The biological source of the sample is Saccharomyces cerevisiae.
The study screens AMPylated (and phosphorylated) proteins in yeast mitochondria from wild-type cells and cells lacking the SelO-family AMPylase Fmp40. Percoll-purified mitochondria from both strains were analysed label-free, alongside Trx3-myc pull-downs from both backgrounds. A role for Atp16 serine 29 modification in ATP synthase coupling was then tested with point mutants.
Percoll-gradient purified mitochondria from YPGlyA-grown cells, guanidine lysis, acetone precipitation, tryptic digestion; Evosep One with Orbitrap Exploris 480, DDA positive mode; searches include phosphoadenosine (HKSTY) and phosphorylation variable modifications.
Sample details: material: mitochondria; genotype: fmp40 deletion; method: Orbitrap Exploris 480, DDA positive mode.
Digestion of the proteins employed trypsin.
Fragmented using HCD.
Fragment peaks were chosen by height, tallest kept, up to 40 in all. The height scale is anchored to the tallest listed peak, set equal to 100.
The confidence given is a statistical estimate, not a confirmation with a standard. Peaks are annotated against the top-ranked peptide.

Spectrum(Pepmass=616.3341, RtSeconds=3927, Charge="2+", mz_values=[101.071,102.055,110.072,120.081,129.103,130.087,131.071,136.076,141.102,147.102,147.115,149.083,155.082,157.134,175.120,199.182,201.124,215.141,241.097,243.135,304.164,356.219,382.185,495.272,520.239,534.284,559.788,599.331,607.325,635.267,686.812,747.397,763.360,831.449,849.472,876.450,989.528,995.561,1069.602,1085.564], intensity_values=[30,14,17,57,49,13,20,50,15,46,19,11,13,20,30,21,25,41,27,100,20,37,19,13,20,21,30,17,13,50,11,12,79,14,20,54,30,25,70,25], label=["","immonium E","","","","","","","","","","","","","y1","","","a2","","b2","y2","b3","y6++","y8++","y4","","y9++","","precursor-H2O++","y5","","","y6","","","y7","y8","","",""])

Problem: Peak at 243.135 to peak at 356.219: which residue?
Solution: Taking the difference yields 113.084, in agreement with leucine or isoleucine (L/I), residue mass 113.084.

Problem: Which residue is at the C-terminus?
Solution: R, that is, arginine.

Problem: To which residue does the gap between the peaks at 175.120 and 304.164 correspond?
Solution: A residue mass of 129.043, that of glutamate (E), matches the observed gap of 129.044.

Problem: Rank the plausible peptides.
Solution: {"IELLKDSEER": "secure"}

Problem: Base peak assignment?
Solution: You are looking at b2 at m/z 243.135, which corresponds to the first 2 residues (IE), charge 1+.

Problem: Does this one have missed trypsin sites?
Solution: Missed cleavage count: 1; located after K5.

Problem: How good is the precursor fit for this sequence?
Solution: Referenced to the computed m/z of 616.3301, the error is +6.5 ppm.